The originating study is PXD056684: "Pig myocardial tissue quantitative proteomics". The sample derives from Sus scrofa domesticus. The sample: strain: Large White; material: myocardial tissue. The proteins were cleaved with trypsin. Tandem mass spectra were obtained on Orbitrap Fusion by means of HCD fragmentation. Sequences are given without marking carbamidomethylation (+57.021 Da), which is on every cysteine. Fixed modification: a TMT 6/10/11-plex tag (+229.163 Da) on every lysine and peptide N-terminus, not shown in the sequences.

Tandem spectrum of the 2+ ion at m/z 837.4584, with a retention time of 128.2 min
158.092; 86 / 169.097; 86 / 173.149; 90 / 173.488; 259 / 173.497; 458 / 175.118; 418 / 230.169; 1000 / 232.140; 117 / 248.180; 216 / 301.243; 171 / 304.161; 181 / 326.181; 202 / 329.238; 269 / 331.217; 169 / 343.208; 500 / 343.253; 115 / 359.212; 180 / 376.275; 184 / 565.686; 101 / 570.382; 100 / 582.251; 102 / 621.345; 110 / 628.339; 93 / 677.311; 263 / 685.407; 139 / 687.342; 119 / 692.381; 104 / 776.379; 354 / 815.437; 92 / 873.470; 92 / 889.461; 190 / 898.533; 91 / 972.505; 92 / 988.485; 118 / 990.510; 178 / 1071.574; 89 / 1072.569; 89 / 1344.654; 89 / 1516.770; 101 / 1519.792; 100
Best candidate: ECSAVLTVLEPAR
Reliability: 99%
Modified residues: only the fixed ones | Molecular formula: C69[13C]4H125N18[15N]O23S | Calculated mass: 1672.9021 Da | Matched intensity: 52% | Backbone bonds with an ion: 7 of 12 | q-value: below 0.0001 | Protein: Titin (A0A480SN35) | Protein positions: 2101-2113 | Observed mass: 1672.902 Da | Order taken from the database: C2-A4, V8-E10, P11-A12
Identified fragments: {"y1-NH3": 158.092, "y1": 175.118, "intact tag": 230.169, "y3-NH3": 326.181, "a1": 331.217, "y3": 343.208, "b1": 359.212, "b4": 677.311, "b5": 776.379, "b6": 889.461, "y8": 898.533, "b7-H2O": 972.505, "b7": 990.510, "b8-H2O": 1071.574, "b8-H2O iso1": 1072.569}